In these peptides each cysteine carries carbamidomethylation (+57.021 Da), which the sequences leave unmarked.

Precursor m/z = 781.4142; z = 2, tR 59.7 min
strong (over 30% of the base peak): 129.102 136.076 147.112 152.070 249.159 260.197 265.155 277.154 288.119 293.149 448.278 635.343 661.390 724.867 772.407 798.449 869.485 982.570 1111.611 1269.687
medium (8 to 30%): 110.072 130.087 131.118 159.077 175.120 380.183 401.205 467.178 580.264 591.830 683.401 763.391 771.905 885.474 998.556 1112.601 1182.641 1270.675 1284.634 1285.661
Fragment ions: -
Peptide call: no confident match
Neutral mass: 1560.814 Da

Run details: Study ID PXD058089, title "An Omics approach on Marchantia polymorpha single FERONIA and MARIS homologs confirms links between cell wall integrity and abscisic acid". The material is from Marchantia polymorpha. Conditions of this sample: run type: fraction series; material: thallus with rhizoids; pooled conditions: Tak-1, Tak-2, Mpfer-1, Mpmri-1; extract: strong cation exchange fractionation; fraction: SCX fraction 8. Protein cleavage by trypsin. Instrument = Q Exactive Plus; fragmentation = HCD.